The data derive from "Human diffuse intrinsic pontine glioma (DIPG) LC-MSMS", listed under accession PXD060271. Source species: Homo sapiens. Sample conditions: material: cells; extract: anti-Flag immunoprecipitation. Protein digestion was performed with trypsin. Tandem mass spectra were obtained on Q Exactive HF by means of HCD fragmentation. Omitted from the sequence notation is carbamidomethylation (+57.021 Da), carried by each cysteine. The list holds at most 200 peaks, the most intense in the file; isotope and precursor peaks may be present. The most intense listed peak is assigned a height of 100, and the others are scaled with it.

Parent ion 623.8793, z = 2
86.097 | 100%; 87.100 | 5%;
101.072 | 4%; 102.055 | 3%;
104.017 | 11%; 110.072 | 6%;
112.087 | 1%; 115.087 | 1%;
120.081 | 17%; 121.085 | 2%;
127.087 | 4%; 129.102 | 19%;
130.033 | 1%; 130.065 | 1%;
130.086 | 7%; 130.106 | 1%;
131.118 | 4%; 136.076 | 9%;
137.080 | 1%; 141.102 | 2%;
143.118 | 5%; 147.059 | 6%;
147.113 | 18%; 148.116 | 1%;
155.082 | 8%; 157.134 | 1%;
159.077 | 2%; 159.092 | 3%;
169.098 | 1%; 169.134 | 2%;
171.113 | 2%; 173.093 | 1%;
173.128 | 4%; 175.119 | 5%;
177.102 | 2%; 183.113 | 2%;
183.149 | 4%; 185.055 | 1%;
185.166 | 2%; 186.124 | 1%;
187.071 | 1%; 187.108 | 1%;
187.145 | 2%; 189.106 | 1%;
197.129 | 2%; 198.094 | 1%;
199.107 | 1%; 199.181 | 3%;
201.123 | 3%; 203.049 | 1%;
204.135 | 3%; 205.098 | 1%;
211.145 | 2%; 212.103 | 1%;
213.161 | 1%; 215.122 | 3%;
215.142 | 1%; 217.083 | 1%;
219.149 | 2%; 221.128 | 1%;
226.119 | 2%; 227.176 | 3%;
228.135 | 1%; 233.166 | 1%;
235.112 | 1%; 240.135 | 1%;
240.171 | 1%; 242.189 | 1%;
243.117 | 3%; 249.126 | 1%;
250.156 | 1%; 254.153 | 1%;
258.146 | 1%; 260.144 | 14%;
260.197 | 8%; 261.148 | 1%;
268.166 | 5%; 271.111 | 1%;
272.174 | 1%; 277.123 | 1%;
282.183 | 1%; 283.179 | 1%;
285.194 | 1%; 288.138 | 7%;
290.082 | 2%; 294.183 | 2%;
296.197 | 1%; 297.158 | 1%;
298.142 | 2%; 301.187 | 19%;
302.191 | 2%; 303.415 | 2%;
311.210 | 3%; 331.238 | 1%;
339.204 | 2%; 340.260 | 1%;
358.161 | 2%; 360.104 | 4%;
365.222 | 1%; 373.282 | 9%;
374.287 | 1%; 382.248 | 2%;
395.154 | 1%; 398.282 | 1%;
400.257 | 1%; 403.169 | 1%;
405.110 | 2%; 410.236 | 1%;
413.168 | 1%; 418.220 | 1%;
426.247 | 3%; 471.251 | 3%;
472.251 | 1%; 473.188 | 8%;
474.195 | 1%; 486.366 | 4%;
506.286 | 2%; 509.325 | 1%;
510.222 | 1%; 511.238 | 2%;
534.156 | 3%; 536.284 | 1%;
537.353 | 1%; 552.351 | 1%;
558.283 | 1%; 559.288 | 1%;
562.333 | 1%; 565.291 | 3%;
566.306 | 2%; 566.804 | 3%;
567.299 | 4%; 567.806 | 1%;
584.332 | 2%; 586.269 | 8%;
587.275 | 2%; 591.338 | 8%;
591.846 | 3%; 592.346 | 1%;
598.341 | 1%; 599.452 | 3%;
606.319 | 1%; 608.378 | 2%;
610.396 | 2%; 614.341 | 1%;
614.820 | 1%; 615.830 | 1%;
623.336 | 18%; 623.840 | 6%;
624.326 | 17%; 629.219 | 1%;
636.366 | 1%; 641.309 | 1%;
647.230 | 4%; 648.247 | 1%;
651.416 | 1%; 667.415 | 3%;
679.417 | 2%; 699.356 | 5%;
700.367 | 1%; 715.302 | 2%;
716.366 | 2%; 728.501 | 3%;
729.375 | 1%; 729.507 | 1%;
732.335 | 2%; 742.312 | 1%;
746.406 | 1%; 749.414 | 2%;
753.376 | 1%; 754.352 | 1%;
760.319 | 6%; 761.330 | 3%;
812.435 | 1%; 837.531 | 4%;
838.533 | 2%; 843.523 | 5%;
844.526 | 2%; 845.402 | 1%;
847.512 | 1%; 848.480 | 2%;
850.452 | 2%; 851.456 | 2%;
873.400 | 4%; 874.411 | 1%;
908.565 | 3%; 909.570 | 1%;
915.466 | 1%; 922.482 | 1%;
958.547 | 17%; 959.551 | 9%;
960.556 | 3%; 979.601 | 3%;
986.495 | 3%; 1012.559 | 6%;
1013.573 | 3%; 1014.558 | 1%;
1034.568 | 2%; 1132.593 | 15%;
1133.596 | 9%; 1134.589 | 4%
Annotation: 86.097 imm. L/I | 301.187 y3+ | 129.102 y1-H2O+ | 147.113 y1+ | 155.082 b2+ | 130.086 y1-NH3+ | 268.166 b3+ | 87.100 imm. L/I 13C | 127.087 a2+ | 837.531 y9+ | 908.565 y10+ | 667.415 y7+ | 311.210 a4+ | 979.601 y11+ | 204.135 y2+ | 302.191 y3+ 13C | 339.204 b4+ | 610.396 y6+ | 382.248 y4-H2O+ | 838.533 y9+ 13C | 909.570 y10+ 13C | 186.124 y2-H2O+ | 240.171 a3+ | 847.512 b10+ | 400.257 y4+ | 410.236 b5+ | 148.116 y1+ 13C | 228.135 int(GLG) | 282.183 int(PLA) | 562.333 b7-H2O+ | 187.108 y2-NH3+ | 254.153 int(VPG) | 283.179 y3-H2O+ | 250.156 b3-H2O+
Best match: GPLAAGLGPLVPGK
Reliability: 0.99
PTMs: none
Elemental formula: C58H99N15O15
Monoisotopic mass: 1245.7445 Da
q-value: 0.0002
Protein match: Transcription factor MafG (MAFG, O15525)
Residues: 131-144
Observed mass: 1245.744 Da
Order not shown by the fragments: G1-P2, G6-L7, P9-L10